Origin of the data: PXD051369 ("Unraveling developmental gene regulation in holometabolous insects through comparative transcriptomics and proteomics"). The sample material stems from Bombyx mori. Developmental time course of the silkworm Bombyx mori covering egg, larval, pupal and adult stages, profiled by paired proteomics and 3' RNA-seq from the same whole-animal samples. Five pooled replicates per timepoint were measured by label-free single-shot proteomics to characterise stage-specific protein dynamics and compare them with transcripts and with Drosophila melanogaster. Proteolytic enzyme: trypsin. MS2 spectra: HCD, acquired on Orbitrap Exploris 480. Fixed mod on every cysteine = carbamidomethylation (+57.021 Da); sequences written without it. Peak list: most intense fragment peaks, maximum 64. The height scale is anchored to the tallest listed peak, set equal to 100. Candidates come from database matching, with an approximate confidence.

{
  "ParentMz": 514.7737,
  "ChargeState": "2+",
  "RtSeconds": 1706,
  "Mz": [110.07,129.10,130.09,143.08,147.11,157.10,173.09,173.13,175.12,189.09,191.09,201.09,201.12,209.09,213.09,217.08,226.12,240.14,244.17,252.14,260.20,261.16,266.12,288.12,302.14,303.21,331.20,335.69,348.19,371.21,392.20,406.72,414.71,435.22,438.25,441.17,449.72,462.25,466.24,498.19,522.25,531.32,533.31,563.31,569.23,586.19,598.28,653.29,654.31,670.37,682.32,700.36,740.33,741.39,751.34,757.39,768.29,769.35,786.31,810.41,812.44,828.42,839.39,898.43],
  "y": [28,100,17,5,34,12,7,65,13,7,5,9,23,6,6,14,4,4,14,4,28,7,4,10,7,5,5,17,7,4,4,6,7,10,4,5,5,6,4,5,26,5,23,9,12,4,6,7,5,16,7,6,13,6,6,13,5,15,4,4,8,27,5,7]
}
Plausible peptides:
  SLAGHTSDLK, 99%
Mods: none | Calculated monoisotopic mass: 1027.5298 Da | Precursor error: +2.9 ppm | Explained intensity: 55% | Bond coverage: 7 of 9 | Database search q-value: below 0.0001 | Protein: Ferritin (732949, Q1HQ02) | Taxon: Bombyx mori | Neutral mass: 1027.533 Da | Order not shown by the fragments: S1-L2, S7-D8
Identified fragments:
y1: 147.11
y2: 260.20
y4: 462.25
y5: 563.31
y6: 700.36
y7: 757.39
y8: 828.42
y8^2: 414.71
b2: 201.12
b5: 466.24
b8: 769.35
y1-H2O: 129.10
y1-NH3: 130.09
y8-H2O: 810.41
b8-H2O: 751.34
a2: 173.13
a3: 244.17
a5: 438.25
internal TS: 189.09
internal AGH: 266.12
internal HTSD: 441.17
imm H: 110.07